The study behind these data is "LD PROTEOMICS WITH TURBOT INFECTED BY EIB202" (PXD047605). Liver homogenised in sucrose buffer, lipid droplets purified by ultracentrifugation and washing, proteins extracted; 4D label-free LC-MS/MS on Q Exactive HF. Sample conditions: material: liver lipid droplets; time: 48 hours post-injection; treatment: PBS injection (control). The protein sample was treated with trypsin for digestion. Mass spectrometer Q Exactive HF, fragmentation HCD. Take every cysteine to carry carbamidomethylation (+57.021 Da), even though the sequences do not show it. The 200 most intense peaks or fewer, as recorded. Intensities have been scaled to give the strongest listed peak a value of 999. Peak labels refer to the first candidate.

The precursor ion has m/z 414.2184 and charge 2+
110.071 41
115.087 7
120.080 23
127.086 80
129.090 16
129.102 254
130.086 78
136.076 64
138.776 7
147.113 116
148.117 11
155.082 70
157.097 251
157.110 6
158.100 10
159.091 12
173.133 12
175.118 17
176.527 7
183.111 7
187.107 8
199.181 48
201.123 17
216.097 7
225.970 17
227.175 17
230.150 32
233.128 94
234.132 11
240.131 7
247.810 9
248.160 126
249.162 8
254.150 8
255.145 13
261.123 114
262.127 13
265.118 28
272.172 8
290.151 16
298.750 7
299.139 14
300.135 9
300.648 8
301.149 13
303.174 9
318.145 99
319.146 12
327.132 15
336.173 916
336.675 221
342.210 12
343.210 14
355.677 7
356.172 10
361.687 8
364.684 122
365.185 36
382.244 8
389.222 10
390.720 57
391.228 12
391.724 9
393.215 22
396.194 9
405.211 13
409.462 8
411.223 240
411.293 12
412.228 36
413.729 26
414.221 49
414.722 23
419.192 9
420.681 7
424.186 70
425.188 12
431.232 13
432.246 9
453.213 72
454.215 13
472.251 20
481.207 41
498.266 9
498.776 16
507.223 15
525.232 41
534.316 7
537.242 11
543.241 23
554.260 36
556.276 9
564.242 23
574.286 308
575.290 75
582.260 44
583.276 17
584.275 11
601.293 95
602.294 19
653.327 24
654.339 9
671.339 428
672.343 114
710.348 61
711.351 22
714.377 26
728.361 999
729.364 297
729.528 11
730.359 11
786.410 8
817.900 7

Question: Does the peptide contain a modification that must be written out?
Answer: No, none to report.

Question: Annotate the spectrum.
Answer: internal-GP-CO at 127.086, a2 at 129.102, y1-NH3 at 130.086, imm. Y at 136.076, y1 at 147.113, y1+i at 148.117, internal-GP at 155.082, b2 at 157.097, b2+i at 158.100, y2-H2O at 230.150, internal-PY-CO at 233.128, internal-PY-CO+i at 234.132, y2 at 248.160, y2+i at 249.162, b3 at 254.150, internal-PY at 261.123, internal-PY+i at 262.127, internal-YT at 265.118, internal-YY-CO at 299.139, internal-GPY at 318.145, internal-GPY+i at 319.146, internal-YY at 327.132, y5²⁺ at 336.173, y5²⁺+i at 336.675, y6-H2O²⁺ at 355.677, y6-NH3²⁺ at 356.172, y6²⁺ at 364.684, y6²⁺+i at 365.185, y3-H2O at 393.215, parent-H2O²⁺ at 405.211, y3 at 411.223, y3+i at 412.228, parent²⁺ at 414.221, parent²⁺+i at 414.722, internal-PYY at 424.186, internal-PYY+i at 425.188, internal-GPYY at 481.207, internal-PYYT at 525.232, y4-H2O at 556.276, y4 at 574.286, y4+i at 575.290, y5-H2O at 653.327, y5 at 671.339, y5+i at 672.343, y6-H2O at 710.348, y6-H2O+i at 711.351, y6 at 728.361, y6+i at 729.364

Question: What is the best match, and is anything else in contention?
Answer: VGPYYTK (99%)